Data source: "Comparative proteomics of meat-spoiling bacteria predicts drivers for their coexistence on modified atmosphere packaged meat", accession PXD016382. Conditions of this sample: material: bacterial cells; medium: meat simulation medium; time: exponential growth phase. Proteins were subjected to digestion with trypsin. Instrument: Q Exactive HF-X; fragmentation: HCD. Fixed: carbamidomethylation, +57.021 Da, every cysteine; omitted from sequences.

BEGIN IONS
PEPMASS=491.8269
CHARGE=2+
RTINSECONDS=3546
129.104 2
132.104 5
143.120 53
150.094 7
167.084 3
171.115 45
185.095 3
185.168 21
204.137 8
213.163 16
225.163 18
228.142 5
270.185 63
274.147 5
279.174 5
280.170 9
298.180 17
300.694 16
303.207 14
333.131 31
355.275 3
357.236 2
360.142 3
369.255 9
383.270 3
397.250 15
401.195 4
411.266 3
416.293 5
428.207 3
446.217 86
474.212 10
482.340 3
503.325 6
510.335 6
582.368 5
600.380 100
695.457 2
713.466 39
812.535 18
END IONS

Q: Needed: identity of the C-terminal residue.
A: Lysine, written K.

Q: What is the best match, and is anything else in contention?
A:
1. GLVLPSLVGK, probability 0.99

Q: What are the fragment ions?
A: y1-H2O 129.104, a2 143.120, int. PS-H2O 167.084, b2 171.115, int. PS 185.095, int. LV-CO 185.168, y2 204.137, int. LV 213.163, b3 270.185, int. LPS-H2O 280.170, int. LPS 298.180, y6++ 300.694, y3 303.207, a4 355.275, y7++ 357.236, b4 383.270, int. VLPS 397.250, int. LPSL 411.266, y4 416.293, y5 503.325, y6-H2O 582.368, y6 600.380, y7-H2O 695.457, y7 713.466, y8 812.535

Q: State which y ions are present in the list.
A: y2, y3, y4, y5, y6, y7 and y8.

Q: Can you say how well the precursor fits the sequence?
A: Theoretical m/z = 491.8184, thus error = +17.3 ppm.

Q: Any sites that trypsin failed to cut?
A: Missed cleavages: none.